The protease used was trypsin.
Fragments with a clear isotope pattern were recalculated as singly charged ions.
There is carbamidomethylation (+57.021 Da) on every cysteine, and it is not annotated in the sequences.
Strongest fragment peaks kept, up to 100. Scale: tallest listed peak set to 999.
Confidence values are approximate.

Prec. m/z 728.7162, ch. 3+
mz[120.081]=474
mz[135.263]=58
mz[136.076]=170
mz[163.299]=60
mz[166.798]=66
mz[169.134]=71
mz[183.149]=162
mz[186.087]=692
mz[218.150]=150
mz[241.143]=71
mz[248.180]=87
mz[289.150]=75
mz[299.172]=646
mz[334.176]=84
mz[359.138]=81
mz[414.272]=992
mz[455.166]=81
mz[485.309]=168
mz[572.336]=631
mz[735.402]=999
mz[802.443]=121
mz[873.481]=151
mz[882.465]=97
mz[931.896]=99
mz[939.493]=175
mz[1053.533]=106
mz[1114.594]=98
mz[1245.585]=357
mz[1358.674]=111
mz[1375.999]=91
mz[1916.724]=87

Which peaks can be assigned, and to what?
218.150 -> y2, 414.272 -> y4, 485.309 -> y5, 572.336 -> y6, 735.402 -> y7, 882.465 -> y8, 939.493 -> y9, 1053.533 -> y10, 186.087 -> b2, 299.172 -> b3, 334.176 -> internal LYG, 120.081 -> immonium F, 136.076 -> immonium Y

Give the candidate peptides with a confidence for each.
* ANLLYGIIDASNGFYSAPVAK, probability 0.99

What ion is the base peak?
For m/z 735.402, the assignment is y7: the last 7 residues (YSAPVAK), charge 1+.